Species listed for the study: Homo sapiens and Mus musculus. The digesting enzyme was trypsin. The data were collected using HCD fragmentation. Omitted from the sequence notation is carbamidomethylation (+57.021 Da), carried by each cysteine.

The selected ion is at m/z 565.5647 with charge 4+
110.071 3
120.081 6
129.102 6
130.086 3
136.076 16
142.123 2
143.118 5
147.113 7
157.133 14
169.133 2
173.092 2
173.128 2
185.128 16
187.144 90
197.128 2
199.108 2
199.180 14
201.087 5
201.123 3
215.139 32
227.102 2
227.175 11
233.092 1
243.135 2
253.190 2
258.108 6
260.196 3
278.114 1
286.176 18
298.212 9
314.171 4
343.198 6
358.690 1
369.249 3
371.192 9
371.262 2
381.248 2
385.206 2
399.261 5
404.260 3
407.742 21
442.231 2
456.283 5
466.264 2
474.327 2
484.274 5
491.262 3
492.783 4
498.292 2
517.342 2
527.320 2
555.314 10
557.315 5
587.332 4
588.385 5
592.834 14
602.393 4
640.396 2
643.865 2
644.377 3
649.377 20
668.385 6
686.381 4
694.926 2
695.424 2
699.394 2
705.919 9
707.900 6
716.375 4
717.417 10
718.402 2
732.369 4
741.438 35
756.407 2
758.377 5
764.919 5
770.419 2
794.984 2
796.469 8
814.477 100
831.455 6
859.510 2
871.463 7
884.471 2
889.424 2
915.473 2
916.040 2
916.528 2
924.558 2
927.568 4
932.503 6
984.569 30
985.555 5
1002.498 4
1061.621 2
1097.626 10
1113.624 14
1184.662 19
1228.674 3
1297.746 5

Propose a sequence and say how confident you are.
ILLSSGRDAALMVTNDGATILK, probability 0.99

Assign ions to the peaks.
y(1)-H2O 129.102 | y(1)-NH3 130.086 | y(1) 147.113 | y(3)²⁺ 187.144 | a(2) 199.180 | b(2) 227.175 | internal-DAA 258.108 | y(2) 260.196 | internal-GATI 343.198 | internal-DAAL 371.192 | y(4) 474.327 | y(6) 602.393 | y(7) 717.417 | y(8) 831.455 | y(9)-NH3 915.473 | y(9) 932.503 | b(11) 1097.626 | b(12) 1228.674
Further peaks fit a co-eluting peptide: TIAIIAEGIPEALTRK [z=3] - b(2) 215.139 | b(3) 286.176 | b(4) 399.261 | y(3) 404.260 | y(4) 517.342 | y(5) 588.385 | y(7) 814.477 | y(10) 1113.624 | y(11) 1184.662 | y(12) 1297.746